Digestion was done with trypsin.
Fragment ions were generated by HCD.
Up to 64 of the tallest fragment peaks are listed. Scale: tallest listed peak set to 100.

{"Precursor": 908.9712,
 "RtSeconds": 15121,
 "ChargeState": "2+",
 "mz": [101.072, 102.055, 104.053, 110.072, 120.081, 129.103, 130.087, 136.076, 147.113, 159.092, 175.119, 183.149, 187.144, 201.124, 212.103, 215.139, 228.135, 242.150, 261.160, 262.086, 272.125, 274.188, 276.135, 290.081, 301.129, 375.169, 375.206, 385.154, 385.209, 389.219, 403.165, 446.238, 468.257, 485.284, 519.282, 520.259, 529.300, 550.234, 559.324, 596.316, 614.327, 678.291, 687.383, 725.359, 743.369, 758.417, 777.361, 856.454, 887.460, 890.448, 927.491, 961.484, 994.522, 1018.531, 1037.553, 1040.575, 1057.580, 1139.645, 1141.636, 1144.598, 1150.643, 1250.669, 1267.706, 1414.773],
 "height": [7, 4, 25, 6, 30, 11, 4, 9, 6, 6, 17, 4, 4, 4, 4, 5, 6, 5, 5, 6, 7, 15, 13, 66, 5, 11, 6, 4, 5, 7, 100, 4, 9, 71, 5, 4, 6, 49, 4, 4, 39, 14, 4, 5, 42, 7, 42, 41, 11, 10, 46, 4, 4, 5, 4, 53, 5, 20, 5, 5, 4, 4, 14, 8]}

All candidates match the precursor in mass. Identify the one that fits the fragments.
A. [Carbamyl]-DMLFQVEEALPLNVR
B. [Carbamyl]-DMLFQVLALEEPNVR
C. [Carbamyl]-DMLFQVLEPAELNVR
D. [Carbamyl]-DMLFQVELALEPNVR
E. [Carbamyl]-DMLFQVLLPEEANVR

B, sequence [Carbamyl]-DMLFQVLALEEPNVR. Matched b and y ions: 11 for A, 18 for B, 13 for C, 13 for D and 13 for E.

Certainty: 99%
Ions assigned: 175.119 y1, 274.188 y2, 485.284 y4, 614.327 y5, 743.369 y6, 856.454 y7, 927.491 y8, 1040.575 y9, 1139.645 y10, 1267.706 y11, 1414.773 y12, 290.081 b2, 403.165 b3, 550.234 b4, 678.291 b5, 777.361 b6, 890.448 b7, 961.484 b8, 468.257 y4-NH3, 596.316 y5-H2O, 725.359 y6-H2O, 1250.669 y11-NH3, 385.154 b3-H2O, 262.086 a2, 375.169 a3, 212.103 internal-PN, 228.135 internal-QV, 261.160 internal-LF, 276.135 internal-FQ, 375.206 internal-FQV, 389.219 internal-LFQ, 520.259 internal-MLFQ, 101.072 imm. Q, 102.055 imm. E, 104.053 imm. M, 120.081 imm. F